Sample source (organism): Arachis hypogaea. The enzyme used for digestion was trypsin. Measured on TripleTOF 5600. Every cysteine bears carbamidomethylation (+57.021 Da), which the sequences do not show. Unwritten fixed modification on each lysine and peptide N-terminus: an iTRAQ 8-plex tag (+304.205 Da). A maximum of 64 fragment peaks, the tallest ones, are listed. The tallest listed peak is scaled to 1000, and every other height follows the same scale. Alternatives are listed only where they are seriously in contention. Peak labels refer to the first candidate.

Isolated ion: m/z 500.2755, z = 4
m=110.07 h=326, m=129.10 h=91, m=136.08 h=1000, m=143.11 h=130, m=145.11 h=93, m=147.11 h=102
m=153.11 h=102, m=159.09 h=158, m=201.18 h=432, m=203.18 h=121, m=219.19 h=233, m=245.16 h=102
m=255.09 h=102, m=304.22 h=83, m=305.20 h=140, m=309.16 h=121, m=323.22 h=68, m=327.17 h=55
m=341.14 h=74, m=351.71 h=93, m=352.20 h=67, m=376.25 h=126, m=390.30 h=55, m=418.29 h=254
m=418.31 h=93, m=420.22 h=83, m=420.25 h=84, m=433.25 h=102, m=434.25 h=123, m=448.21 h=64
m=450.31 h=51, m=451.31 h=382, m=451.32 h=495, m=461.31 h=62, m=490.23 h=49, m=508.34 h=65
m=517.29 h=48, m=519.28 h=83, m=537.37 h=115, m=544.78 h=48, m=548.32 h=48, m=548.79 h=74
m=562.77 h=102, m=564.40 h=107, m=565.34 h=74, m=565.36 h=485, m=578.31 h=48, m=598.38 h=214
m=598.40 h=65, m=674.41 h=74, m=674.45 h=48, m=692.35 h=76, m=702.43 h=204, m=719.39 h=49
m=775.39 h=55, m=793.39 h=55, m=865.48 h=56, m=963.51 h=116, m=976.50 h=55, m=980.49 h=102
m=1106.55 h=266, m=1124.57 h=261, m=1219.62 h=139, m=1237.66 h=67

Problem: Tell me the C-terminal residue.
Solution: Residue: lysine (K).

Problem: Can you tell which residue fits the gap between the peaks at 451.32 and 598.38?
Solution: The peaks are 147.06 apart, matching phenylalanine (F) with residue mass 147.07.

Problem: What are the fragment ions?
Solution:
- 110.07: imm(H)
- 136.08: imm(Y)
- 351.71: b_3++
- 390.30: a_1
- 418.29: b_1
- 433.25: b_4++
- 451.32: y_1
- 519.28: b_6++
- 537.37: a_2
- 562.77: b_7++
- 565.36: b_2
- 598.38: y_2
- 674.41: a_3
- 692.35: b_9-NH3++
- 702.43: b_3
- 865.48: b_4
- 963.51: b_5-NH3
- 980.49: b_5
- 1106.55: b_7-H2O
- 1124.57: b_7
- 1219.62: b_8-H2O
- 1237.66: b_8

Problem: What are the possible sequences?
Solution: IFHYN(+0.98)GSLYFK (0.95)